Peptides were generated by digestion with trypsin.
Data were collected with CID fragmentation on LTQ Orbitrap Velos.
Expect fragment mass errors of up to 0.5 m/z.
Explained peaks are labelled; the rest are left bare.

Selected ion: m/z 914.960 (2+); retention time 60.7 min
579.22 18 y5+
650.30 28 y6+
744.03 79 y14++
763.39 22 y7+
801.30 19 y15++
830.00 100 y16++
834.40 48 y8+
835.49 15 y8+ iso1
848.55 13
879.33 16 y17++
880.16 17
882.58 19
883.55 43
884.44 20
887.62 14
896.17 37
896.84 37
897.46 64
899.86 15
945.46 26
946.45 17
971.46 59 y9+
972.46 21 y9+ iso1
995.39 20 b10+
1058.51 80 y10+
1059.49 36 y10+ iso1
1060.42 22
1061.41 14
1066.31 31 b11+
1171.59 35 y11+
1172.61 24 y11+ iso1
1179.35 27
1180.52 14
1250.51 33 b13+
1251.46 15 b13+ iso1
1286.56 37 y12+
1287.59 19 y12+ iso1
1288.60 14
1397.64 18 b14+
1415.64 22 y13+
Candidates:
* AVGDAEDLSHALAFTSPK (confident, 99%)
Modifications: none | Chemical formula: C80H125N21O28 | Explained intensity: 66% | Cleavages seen: 14 of 17 | Neutral mass: 1827.905 Da | Stretches of unproven order: T15-K18